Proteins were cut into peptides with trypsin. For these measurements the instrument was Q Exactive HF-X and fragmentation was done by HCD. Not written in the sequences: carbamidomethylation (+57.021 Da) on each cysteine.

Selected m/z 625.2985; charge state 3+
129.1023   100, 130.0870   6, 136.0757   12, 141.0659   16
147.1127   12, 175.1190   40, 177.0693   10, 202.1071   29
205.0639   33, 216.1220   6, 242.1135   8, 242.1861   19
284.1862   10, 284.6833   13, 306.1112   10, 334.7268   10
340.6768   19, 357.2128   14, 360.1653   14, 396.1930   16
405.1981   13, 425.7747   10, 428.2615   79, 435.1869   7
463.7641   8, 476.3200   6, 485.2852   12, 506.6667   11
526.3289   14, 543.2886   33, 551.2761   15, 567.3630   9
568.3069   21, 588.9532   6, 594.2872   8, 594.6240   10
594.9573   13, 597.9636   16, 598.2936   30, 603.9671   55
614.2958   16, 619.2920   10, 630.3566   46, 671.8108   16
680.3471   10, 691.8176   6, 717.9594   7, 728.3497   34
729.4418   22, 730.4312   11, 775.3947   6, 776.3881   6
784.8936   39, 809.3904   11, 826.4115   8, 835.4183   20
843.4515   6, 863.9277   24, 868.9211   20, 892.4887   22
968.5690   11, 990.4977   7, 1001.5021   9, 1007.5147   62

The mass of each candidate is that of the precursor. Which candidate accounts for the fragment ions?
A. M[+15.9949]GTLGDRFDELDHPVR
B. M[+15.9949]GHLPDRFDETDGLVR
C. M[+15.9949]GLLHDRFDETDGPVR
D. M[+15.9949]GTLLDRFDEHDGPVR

Answer: D (M[+15.9949]GTLLDRFDEHDGPVR). The b and y ions that match come to 7 for A, 4 for B, 6 for C and 15 for D.

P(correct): 0.99
Explained peaks: y(1) at 175.1190 | y(4) at 428.2615 | y(5) at 543.2886 | y(6) at 680.3471 | y(6)^2+ at 340.6768 | y(7) at 809.3904 | y(7)^2+ at 405.1981 | y(10)^2+ at 614.2958 | y(11)^2+ at 671.8108 | y(12)^2+ at 728.3497 | y(13)^2+ at 784.8936 | y(14)^2+ at 835.4183 | y(15)^2+ at 863.9277 | b(2) at 205.0639 | b(3) at 306.1112 | y(7)-18^2+ at 396.1930 | y(13)-17^2+ at 776.3881 | y(14)-18^2+ at 826.4115 | b(2)-64 at 141.0659 | b(3)-64 at 242.1135 | b(9)-64 at 1001.5021 | a(2) at 177.0693 | precursor-64^3+ at 603.9671 | precursor-18^3+ at 619.2920